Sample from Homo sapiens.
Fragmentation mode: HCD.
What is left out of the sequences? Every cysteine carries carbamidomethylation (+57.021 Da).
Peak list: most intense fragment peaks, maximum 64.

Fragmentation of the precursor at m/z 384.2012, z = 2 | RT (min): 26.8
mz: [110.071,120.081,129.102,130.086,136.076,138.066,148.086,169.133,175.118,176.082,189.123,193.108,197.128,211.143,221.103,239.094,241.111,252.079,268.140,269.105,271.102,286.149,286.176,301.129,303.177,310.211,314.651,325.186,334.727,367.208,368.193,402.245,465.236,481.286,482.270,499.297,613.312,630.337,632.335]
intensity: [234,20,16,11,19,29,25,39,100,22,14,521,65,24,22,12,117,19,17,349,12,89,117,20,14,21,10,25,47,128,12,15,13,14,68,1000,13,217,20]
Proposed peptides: {"HMPVQR": 0.99}
PTMs: none | Monoisotopic mass: 766.3908 Da | Precursor mass error: -3.9 ppm | Measured neutral mass: 766.388 Da
Peak labels: imm H at 110.07; PV-CO internal at 169.13; y1+ at 175.12; PV internal at 197.13; a2+ at 241.11; b2+ at 269.11; y2-NH3+ at 286.15; y2+ at 303.18; PVQ internal at 325.19; y3+ at 402.25; y4-H2O+ at 481.29; y4-NH3+ at 482.27; y4+ at 499.30; y5-NH3+ at 613.31; y5+ at 630.34